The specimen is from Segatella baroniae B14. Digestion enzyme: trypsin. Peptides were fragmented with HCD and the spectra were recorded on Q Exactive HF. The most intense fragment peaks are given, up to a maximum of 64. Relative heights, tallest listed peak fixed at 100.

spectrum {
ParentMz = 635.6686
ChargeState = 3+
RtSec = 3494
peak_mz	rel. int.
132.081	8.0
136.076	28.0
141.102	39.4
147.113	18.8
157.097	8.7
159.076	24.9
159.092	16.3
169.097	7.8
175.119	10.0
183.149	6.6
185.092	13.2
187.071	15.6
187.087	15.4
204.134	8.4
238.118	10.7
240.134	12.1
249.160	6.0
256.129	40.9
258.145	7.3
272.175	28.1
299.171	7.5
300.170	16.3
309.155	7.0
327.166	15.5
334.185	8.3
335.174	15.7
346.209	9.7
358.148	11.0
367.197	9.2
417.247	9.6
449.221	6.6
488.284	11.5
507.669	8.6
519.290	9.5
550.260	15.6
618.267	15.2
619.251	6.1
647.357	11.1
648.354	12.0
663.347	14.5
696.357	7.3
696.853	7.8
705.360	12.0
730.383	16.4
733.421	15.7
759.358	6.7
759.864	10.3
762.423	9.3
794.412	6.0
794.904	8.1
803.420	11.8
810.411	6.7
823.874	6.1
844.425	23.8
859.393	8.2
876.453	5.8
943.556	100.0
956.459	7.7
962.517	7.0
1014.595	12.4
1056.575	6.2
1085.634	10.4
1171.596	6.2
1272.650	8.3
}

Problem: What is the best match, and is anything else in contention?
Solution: LWPVHTDLVNGGQAAAQK - 99%

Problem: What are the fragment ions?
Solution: 147.113 = y1+, 346.209 = y3+, 417.247 = y4+, 488.284 = y5+, 730.383 = y8+, 844.425 = y9+, 1056.575 = y11+, 1171.596 = y12+, 1272.650 = y13+, 705.360 = y14++, 803.420 = y16++, 300.170 = b2+, 962.517 = b8+, 258.145 = y2-NH3+, 696.357 = y14-H2O++, 696.853 = y14-NH3++, 794.412 = y16-H2O++, 794.904 = y16-NH3++, 272.175 = a2+, 334.185 = int PVH, 550.260 = int PVHTD, 663.347 = int PVHTDL, 159.092 = immonium W

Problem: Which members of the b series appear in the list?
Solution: b2 and b8.